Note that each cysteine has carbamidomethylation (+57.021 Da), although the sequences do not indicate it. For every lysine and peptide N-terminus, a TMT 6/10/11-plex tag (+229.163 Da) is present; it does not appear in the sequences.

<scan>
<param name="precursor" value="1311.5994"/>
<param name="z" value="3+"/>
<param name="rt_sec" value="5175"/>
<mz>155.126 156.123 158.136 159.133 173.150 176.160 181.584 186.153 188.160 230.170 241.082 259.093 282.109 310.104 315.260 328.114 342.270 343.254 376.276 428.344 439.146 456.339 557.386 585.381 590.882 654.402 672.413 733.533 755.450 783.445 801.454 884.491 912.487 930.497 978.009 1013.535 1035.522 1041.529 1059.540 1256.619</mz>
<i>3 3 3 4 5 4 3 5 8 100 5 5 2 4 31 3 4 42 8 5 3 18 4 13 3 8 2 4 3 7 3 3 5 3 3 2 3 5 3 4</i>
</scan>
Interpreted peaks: 376.276 y1+, 733.533 y2+, 590.882 y5++, 978.009 y11++, 1035.522 y12++, 343.254 b1+, 456.339 b2+, 585.381 b3+, 672.413 b4+, 801.454 b5+, 930.497 b6+, 1059.540 b7+, 654.402 b4-H2O+, 783.445 b5-H2O+, 912.487 b6-H2O+, 1041.529 b7-H2O+, 1256.619 b9-H3PO4+, 315.260 a1+, 428.344 a2+, 557.386 a3+, 241.082 internal EE-H2O, 259.093 internal EE, 230.170 tag ion
What it could be: {"IIESEEET(+79.97)NINS(+79.97)DDEEEEEEYQRKK": "98%"}
Chemical formula: C150[13C]12H259N36[15N]3O69P2; Bonds covered: 12 of 24; Neutral mass: 3931.776 Da; Order not fixed by the main ion series: T8-D13, Y21-R23

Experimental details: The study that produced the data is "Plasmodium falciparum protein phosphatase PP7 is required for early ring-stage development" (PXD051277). The specimen is from Plasmodium falciparum 3D7. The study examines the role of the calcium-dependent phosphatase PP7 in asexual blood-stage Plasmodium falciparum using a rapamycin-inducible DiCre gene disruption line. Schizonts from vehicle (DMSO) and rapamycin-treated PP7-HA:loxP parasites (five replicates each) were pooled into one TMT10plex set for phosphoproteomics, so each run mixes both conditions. Protein cleavage by trypsin. Measured on Orbitrap Eclipse (HCD).